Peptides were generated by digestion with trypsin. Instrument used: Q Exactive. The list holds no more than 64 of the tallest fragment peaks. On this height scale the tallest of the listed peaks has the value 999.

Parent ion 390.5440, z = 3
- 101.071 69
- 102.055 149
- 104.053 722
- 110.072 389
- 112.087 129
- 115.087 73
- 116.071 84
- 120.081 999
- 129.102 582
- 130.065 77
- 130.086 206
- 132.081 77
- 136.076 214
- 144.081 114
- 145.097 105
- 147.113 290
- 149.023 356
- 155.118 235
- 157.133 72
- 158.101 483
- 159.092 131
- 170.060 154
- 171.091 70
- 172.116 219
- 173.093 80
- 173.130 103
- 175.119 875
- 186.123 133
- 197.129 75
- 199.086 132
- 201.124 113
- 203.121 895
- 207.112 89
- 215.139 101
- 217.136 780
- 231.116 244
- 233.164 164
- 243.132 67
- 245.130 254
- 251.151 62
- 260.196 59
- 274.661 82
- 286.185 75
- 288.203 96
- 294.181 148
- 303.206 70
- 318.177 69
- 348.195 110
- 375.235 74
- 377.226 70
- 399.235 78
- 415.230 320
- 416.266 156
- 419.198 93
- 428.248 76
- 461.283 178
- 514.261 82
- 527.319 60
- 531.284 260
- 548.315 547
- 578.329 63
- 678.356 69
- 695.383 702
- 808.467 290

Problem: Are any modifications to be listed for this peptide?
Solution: No, none to report.

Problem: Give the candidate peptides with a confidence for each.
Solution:
  MVMLFSGTKR, probability 0.99

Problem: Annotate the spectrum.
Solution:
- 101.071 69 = unassigned
- 102.055 149 = unassigned
- 104.053 722 = Imm-M
- 110.072 389 = unassigned
- 112.087 129 = Imm-R-NH3
- 115.087 73 = unassigned
- 116.071 84 = unassigned
- 120.081 999 = Imm-F
- 129.102 582 = unassigned
- 130.065 77 = unassigned
- 130.086 206 = unassigned
- 132.081 77 = unassigned
- 136.076 214 = unassigned
- 144.081 114 = unassigned
- 145.097 105 = unassigned
- 147.113 290 = unassigned
- 149.023 356 = unassigned
- 155.118 235 = unassigned
- 157.133 72 = unassigned
- 158.101 483 = unassigned
- 159.092 131 = unassigned
- 170.060 154 = unassigned
- 171.091 70 = unassigned
- 172.116 219 = unassigned
- 173.093 80 = unassigned
- 173.130 103 = unassigned
- 175.119 875 = y1
- 186.123 133 = unassigned
- 197.129 75 = unassigned
- 199.086 132 = unassigned
- 201.124 113 = unassigned
- 203.121 895 = a2
- 207.112 89 = unassigned
- 215.139 101 = unassigned
- 217.136 780 = ML-CO internal
- 231.116 244 = b2
- 233.164 164 = unassigned
- 243.132 67 = unassigned
- 245.130 254 = ML internal
- 251.151 62 = unassigned
- 260.196 59 = unassigned
- 274.661 82 = y5++
- 286.185 75 = y2-NH3
- 288.203 96 = unassigned
- 294.181 148 = unassigned
- 303.206 70 = unassigned
- 318.177 69 = unassigned
- 348.195 110 = y6++
- 375.235 74 = unassigned
- 377.226 70 = unassigned
- 399.235 78 = unassigned
- 415.230 320 = unassigned
- 416.266 156 = unassigned
- 419.198 93 = unassigned
- 428.248 76 = unassigned
- 461.283 178 = y4
- 514.261 82 = unassigned
- 527.319 60 = unassigned
- 531.284 260 = y5-NH3
- 548.315 547 = y5
- 578.329 63 = unassigned
- 678.356 69 = y6-NH3
- 695.383 702 = y6
- 808.467 290 = y7

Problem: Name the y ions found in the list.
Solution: y1, y4, y5, y6 and y7.

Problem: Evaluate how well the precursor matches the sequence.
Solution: Theoretical m/z = 390.5438, thus error = +0.4 ppm.

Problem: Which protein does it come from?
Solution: Lysyl-tRNA synthetase (NCU00931, V5IRA4), residues 534 to 543.